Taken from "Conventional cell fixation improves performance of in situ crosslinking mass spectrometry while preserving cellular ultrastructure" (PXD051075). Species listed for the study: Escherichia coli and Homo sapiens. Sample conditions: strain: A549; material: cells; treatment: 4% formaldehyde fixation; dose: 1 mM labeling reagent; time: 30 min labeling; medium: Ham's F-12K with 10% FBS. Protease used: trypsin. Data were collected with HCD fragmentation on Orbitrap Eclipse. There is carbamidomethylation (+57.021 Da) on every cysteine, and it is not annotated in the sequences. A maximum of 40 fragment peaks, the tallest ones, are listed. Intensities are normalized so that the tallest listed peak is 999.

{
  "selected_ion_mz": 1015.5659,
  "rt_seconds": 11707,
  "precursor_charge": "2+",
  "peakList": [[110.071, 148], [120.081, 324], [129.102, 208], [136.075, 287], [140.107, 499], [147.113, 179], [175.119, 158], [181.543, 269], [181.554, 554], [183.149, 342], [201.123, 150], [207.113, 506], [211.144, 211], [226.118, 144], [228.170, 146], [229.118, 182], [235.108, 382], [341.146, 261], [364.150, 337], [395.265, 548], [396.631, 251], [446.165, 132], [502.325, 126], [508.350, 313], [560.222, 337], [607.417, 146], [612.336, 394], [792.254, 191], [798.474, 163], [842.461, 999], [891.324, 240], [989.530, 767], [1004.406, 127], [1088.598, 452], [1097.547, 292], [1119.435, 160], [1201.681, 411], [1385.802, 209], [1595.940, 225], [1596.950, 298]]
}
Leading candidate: SFEAPIK(prop)LVFPQDLLEK (0.90)
Precursor mass error: +1.8 ppm; Explained intensity: 65%; Precursor neutral mass: 2029.117 Da; Order not fixed by the main ion series: S1-F2, P5-I6, P11-D13, L14-E16
Ion assignments:
  842.46 y7
  989.53 y8
  395.27 int PIK(prop)
  207.11 a2
  1088.60 y9
  1201.68 y10
  235.11 b2
  183.15 int PI-CO
  364.15 b3
  120.08 immonium F
  508.35 int PIK(prop)L
  1596.95 y13 isotope
  341.15 int PQD
  1595.94 y13
  211.14 int PI
  1385.80 y11
  129.10 y1-H2O
  229.12 int DL
  147.11 y1
  798.47 y13++
  201.12 int DL-CO
  607.42 int PIK(prop)LV
  226.12 int PQ
  502.33 y4